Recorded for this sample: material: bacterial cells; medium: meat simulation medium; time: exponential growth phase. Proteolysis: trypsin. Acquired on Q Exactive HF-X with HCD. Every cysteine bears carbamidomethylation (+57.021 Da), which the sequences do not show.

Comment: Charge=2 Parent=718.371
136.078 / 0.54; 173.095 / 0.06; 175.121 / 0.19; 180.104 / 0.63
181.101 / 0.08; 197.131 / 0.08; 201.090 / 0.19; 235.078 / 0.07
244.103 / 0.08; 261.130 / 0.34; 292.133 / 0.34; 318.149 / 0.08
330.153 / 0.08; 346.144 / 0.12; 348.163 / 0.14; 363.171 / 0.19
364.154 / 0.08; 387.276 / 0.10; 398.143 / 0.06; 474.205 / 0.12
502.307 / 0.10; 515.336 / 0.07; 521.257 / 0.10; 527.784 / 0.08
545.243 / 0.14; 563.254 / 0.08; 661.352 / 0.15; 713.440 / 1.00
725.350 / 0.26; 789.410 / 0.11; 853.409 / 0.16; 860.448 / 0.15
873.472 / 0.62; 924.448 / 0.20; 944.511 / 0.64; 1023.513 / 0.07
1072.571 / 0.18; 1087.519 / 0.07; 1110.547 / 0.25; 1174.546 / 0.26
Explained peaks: 136.08 immonium Y; 173.10 a2+; 175.12 y1+; 201.09 b2+; 292.13 YQ internal; 346.14 b3-H2O+; 363.17 AYQ internal; 364.15 b3+; 387.28 y3+; 474.21 b4-H2O+; 515.34 y5+; 527.78 y10-H2O++; 545.24 b5-H2O+; 563.25 b5+; 713.44 y7+; 873.47 y8+; 944.51 y9+; 1072.57 y10+
Top candidate: EAYQACPTGAIVR [good, 90%]
Chemical formula: C61H98N18O20S
Calculated mass: 1434.6925 Da
Share of listed intensity explained: 57%
Cleavages seen: 8 of 12
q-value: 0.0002
Species: Carnobacterium divergens
Neutral mass: 1434.727 Da